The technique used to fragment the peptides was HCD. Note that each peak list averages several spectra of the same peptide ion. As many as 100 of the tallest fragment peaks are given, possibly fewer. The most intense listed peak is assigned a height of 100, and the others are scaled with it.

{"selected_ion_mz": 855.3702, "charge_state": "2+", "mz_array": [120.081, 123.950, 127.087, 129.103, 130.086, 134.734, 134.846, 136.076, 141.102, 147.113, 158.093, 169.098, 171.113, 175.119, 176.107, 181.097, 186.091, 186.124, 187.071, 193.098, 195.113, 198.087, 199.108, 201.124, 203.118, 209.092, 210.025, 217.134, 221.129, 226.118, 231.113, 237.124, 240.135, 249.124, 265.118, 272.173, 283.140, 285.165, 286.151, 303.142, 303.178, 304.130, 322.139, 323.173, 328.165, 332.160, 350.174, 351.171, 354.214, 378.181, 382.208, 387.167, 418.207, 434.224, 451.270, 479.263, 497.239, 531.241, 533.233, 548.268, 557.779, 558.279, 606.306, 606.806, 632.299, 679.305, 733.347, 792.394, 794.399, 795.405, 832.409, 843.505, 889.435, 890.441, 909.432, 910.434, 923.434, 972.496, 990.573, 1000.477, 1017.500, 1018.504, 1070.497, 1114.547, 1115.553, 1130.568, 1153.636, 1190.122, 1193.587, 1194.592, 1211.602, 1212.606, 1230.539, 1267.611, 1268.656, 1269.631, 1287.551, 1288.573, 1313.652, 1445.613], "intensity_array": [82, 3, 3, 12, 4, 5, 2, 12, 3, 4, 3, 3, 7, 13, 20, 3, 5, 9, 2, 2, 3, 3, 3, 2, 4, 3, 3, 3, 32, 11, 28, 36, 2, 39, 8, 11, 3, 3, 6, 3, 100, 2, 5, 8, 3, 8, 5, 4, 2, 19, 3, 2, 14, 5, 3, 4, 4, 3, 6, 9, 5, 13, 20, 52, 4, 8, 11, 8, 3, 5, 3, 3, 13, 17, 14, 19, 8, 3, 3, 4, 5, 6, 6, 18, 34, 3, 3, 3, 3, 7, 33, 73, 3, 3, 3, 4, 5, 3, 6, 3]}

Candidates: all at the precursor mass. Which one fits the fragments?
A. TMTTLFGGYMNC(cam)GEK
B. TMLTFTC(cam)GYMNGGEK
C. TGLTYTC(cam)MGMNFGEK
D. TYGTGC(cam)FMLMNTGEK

Which one? D, TYGTGC(cam)FMLMNTGEK. b and y ions matched to peaks: 2 for A, 1 for B, 2 for C and 12 for D.

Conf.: 99%
Explained peaks: 120.08 imm F, 237.12 a2, 129.10 y1-H2O, 136.08 imm Y, 548.27 y5, 792.39 y7, 679.31 y6, 923.43 y8, 265.12 b2, 1070.50 y9, 434.22 y4, 322.14 b3, 1287.55 y11, 147.11 y1, 130.09 y1-NH3, 1288.57 y11 isotope, 1445.61 y13, 1230.54 y10, 531.24 y5-NH3, 304.13 b3-H2O